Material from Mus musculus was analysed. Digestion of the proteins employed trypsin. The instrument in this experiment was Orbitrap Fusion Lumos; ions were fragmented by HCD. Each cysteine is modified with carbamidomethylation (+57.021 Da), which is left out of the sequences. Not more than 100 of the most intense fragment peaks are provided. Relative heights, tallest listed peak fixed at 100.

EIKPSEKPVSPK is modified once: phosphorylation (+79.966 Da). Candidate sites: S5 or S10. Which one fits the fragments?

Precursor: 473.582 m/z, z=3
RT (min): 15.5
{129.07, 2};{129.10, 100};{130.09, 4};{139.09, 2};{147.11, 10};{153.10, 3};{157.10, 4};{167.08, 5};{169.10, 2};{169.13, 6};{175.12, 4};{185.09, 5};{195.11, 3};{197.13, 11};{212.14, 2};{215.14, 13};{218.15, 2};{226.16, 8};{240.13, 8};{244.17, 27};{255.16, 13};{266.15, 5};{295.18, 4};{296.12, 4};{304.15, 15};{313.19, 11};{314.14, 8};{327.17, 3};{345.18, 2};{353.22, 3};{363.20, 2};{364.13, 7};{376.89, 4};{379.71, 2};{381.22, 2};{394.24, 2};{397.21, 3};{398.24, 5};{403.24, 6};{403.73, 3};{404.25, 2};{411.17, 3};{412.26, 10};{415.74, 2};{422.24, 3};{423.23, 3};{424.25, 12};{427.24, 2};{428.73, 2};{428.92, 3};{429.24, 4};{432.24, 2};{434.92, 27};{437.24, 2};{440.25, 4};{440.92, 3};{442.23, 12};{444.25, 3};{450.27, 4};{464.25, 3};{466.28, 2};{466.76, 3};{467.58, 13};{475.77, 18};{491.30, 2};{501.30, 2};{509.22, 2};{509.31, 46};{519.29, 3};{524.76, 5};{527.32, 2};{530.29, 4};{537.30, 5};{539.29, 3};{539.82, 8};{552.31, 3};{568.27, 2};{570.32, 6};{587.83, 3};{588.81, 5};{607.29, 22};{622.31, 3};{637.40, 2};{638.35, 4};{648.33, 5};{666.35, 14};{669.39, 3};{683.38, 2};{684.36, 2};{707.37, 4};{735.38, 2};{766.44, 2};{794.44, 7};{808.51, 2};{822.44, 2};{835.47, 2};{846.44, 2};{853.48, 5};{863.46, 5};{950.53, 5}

The modification is placed on S10, which gives EIKPSEKPVS(ph)PK. S10, not S5, is consistent with y5(2+) at 304.15, y3 at 411.17 and y5 at 607.29.

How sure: 0.99
Peaks accounted for: {"y1-H2O": 129.10, "y1-NH3": 130.09, "y1": 147.11, "y3-H3PO4(2+)": 157.10, "internal-PS-H2O": 167.08, "internal-PV-CO": 169.13, "internal-PS": 185.09, "internal-PV": 197.13, "a2": 215.14, "y2-H2O": 226.16, "y2": 244.17, "y5-H3PO4(2+)": 255.16, "internal-PSE-H2O": 296.12, "y5(2+)": 304.15, "y3-H3PO4": 313.19, "internal-PSE": 314.14, "internal-SEK": 345.18, "b3-H2O": 353.22, "internal-PVS(ph)": 364.13, "y3": 411.17, "y4-H3PO4": 412.26, "y8-H3PO4(2+)": 427.24, "internal-KPSE": 442.23, "b4-H2O": 450.27, "parent-H2O(3+)": 467.58, "y9-H3PO4(2+)": 475.77, "y5-H3PO4": 509.31, "y9(2+)": 524.76, "b5-H2O": 537.30, "y10-H3PO4(2+)": 539.82, "b11-H3PO4(2+)": 587.83, "y10(2+)": 588.81, "y5": 607.29, "y6-H3PO4": 637.40, "internal-PSEKPV": 638.35, "b6-H2O": 666.35, "b6": 684.36, "y6": 735.38, "y7-H3PO4": 766.44, "b7-H2O": 794.44, "y8-H3PO4": 853.48, "y9-H3PO4": 950.53}